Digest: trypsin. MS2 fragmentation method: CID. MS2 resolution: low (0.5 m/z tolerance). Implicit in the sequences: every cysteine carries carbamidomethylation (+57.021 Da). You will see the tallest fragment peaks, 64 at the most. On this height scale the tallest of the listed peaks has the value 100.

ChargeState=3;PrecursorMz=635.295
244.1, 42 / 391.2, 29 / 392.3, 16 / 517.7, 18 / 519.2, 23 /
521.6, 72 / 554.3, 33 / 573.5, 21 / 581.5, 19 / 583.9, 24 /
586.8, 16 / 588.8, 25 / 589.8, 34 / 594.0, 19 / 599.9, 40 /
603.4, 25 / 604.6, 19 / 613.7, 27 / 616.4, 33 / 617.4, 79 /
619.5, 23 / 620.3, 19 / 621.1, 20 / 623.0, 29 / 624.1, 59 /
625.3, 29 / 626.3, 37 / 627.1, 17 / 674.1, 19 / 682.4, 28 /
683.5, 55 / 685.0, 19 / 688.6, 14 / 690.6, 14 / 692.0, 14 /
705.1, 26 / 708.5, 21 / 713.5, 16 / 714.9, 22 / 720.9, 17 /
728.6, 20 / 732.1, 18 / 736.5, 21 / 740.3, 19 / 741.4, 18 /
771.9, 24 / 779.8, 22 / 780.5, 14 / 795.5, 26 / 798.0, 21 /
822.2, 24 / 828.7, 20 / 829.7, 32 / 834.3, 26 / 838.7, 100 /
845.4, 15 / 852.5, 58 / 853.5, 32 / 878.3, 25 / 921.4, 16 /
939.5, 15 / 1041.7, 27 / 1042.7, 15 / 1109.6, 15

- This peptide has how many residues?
  The peptide is 17 residues long.

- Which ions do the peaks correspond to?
  y3 391.2, y4 554.3, y11++ 583.9, y5 682.4, y6 795.5, b15++ 822.2, y15++ 838.7, y7 or b8 852.5, b9 939.5, y10 or b11 1109.6

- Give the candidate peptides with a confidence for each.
  DITTCFGGSLGIQYEDK
Chance of being right: 99%

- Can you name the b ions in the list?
  b9 and b15.